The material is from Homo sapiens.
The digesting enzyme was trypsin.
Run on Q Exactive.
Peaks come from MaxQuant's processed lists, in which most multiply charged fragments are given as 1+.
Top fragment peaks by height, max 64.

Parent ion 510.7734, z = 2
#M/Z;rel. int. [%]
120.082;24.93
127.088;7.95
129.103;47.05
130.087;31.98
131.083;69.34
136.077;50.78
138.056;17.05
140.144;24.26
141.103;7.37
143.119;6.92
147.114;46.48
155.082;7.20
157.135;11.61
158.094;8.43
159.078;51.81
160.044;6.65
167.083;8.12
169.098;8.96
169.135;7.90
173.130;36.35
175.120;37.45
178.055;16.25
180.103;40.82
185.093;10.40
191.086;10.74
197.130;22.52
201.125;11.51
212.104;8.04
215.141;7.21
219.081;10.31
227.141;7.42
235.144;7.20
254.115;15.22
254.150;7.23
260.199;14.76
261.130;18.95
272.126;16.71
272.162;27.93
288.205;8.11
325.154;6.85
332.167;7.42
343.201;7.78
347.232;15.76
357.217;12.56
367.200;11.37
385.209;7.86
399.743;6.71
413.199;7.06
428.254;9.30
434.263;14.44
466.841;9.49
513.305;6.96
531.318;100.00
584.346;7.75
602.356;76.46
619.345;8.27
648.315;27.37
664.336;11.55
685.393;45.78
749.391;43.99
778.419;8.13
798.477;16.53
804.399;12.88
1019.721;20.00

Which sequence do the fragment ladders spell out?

The precursor is at m/z 510.7734, its charge is 2+, and its neutral mass is 1019.532 Da.

The y ions, taken from the C-terminus, build up from water plus a proton (19.018):
y1 147.114: +128.096 = K
y2 260.199: +113.085 = L/I
y3 347.232: +87.033 = S
y4 434.263: +87.031 = S
y5 531.318: +97.055 = P
y6 602.356: +71.038 = A
y7 749.391: +147.035 = M(+15.99)
Interval from the last y ion to the full peptide (MH+): 271.15 = residues not identified by this step

b series | from N-terminus | start H+ (1.007):
b2 159.078: +158.071 = perhaps A + S, or G + T (order unknown)
b3 272.162: +113.084 = L/I

Together the steps give [158.071]LM[Oxidation]APSSLK, with each open stretch written as its mass. L stands for leucine or isoleucine, which have the same mass.

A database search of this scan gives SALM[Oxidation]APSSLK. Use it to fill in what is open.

SA accounts for the 158.071 gap (calc. 158.069).
The peptide's calculated mass is 1019.532 Da.

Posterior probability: 0.99
Ions assigned:
y(1) 147.114
y(2) 260.199
y(3) 347.232
y(4) 434.263
y(5) 531.318
y(6) 602.356
y(7) 749.391
b(2) 159.078
b(3) 272.162
y(1)-H2O 129.103
y(1)-NH3 130.087
y(5)-H2O 513.305
y(6)-H2O 584.346
y(7)-CH4SO 685.393
y(8)-CH4SO 798.477
b(3)-H2O 254.150
a(2) 131.083
AP-CO internal 141.103
PS-H2O internal 167.083
AP internal 169.098
SL-CO internal 173.130
PS internal 185.093
M[Oxidation]A-CO internal 191.086
SL internal 201.125
M[Oxidation]A internal 219.081
PSS-H2O internal 254.115
LM[Oxidation] internal 261.130
PSS internal 272.126
ALM[Oxidation] internal 332.167
PSSL internal 385.209